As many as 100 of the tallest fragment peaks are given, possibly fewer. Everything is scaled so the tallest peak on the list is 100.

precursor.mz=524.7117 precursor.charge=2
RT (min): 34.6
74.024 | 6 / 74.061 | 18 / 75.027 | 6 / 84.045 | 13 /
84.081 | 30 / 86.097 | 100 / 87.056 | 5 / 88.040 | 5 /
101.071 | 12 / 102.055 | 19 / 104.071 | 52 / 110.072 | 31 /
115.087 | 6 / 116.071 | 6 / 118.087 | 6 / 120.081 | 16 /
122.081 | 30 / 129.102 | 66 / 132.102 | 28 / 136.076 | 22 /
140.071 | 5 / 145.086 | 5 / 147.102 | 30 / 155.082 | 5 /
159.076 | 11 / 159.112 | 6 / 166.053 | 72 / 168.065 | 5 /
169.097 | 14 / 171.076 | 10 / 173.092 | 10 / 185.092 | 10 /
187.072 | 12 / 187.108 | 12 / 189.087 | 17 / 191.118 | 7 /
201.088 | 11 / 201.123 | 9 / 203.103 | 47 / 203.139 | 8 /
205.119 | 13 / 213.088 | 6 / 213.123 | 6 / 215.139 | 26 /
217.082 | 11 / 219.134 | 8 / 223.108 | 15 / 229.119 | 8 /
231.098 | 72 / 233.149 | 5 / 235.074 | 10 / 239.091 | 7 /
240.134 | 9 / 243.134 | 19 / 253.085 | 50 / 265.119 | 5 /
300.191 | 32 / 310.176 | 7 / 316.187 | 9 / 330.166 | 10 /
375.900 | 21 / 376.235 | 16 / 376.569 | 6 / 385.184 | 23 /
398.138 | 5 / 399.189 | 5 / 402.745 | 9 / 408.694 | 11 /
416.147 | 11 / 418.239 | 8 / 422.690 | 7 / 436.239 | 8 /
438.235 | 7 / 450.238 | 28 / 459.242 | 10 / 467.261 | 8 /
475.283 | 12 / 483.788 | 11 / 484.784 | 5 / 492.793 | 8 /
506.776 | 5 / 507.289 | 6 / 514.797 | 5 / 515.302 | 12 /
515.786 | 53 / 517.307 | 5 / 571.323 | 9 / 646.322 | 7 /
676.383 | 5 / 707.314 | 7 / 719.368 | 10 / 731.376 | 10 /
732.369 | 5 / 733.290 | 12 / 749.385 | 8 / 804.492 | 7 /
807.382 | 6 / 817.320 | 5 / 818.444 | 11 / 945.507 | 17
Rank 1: TEVSSEYSM(+15.99), 99%
Elemental formula: C42H65N9O20S
Calculated mass: 1047.4067 Da
Mass error: +2.1 ppm
Matched intensity: 25%
Backbone bonds with an ion: 5 of 8
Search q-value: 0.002
Species: Homo sapiens
Residues whose order the peaks leave open: T1-E2, S4-E6
Labelled peaks: 166.053 [y(1)], 253.085 [y(2)], 416.147 [y(3)], 231.098 [b(2)], 330.166 [b(3)], 189.087 [y(2)-CH4SO], 235.074 [y(2)-H2O], 398.138 [y(3)-H2O], 213.088 [b(2)-H2O], 399.189 [b(4)-H2O], 74.061 [a(1)], 203.103 [a(2)], 84.045 [immonium E-H2O], 102.055 [immonium E], 136.076 [immonium Y]

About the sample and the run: The sample under study is from Homo sapiens. Peptides analyzed as is, no protease digest. Acquisition details: instrument Q Exactive, fragmentation HCD.